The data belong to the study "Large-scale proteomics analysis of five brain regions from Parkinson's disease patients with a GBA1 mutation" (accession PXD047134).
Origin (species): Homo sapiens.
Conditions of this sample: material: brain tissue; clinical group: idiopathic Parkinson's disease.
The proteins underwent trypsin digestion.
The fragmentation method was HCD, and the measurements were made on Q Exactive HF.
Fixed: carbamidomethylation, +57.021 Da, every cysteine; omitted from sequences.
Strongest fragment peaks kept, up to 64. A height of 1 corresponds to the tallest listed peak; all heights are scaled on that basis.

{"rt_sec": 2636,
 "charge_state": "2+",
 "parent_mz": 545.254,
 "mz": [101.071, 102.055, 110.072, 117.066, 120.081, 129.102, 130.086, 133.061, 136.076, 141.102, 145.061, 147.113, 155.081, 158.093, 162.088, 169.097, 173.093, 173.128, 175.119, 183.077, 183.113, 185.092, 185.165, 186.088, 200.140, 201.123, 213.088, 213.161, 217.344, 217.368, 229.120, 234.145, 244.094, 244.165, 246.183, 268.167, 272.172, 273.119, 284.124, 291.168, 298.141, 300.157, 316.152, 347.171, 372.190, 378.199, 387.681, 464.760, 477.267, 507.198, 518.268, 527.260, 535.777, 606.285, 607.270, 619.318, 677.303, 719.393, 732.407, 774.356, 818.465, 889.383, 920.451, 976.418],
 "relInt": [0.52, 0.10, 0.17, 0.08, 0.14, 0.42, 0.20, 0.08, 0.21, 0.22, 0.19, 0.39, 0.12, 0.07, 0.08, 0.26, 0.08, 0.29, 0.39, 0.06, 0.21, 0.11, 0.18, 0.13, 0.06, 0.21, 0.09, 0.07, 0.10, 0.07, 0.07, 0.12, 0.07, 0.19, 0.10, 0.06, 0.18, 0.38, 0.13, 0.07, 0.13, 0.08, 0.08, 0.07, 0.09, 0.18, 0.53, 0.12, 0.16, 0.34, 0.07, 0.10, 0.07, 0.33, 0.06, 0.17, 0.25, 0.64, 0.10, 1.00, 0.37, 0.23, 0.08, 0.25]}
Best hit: LSDPAVCGDR
Estimated confidence: 99%
Monoisotopic mass: 1088.4921 Da
Bonds covered: 7 of 9
Protein match: Syntaphilin (SNPH, O15079)
Taxon: Homo sapiens
Residues whose order the peaks leave open: A5-V6, G8-D9
Peaks accounted for:
- 158.093: y1-NH3
- 173.128: a2
- 175.119: y1
- 183.113: b2-H2O
- 201.123: b2
- 268.167: internal PAV
- 273.119: y2-NH3
- 284.124: internal DPA
- 298.141: b3-H2O
- 316.152: b3
- 347.171: y3
- 387.681: y7++
- 507.198: y4
- 677.303: y6
- 774.356: y7
- 889.383: y8
- 976.418: y9
Probably mixed in: SGQVLEVSGSK, charge 2, m/z 545.79; its peaks: b2 145.061, y1 147.113, y2 234.145, y3 291.168, b4 372.190, y4 378.199, y5 477.267, y7 719.393, y8 818.465